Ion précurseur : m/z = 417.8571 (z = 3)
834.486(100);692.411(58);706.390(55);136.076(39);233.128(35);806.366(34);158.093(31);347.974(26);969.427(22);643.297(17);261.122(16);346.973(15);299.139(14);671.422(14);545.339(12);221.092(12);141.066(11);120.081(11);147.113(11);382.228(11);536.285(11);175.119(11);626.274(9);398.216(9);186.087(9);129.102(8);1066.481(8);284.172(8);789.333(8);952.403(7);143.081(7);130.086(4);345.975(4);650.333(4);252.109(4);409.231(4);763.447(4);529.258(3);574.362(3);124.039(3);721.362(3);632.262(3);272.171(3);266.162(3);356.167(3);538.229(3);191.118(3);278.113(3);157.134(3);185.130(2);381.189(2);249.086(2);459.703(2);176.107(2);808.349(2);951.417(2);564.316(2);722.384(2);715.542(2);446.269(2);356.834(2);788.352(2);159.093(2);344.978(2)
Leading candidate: NAPYYNMNHK - firm, 99%
PTMs: none
Formula: C55H78N16O16S
Calculated monoisotopic mass: 1250.5502 Da
Backbone bonds with an ion: 8 of 9
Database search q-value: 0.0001
Measured neutral mass: 1250.549 Da
Fragment annotation: 129.102 is y1-H2O, 130.086 is y1-NH3, 136.076 is immonium Y, 147.113 is y1, 158.093 is a2, 186.087 is b2, 266.162 is y2-H2O, 284.172 is y2, 356.167 is y8^3, 381.189 is y3-NH3, 398.216 is y3, 529.258 is y4, 538.229 is internal PYYN, 626.274 is y5-NH3, 643.297 is y5, 789.333 is y6-NH3, 806.366 is y6, 952.403 is y7-NH3, 969.427 is y7, 1066.481 is y8

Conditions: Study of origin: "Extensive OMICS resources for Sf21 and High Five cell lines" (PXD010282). Species in the dataset: Spodoptera frugiperda and Trichoplusia ni. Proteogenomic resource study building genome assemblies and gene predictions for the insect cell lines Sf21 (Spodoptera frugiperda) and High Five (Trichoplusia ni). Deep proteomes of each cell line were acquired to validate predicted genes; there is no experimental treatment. The sample: strain: High Five; material: cells; extract: tryptic peptides, high pH reversed-phase prefractionated; method: MaxQuant Andromeda peak list, HCD FTMS. Peptides were produced with trypsin as the protease. Processing: isotope clusters collapsed and converted to charge 1; other peaks left as measured.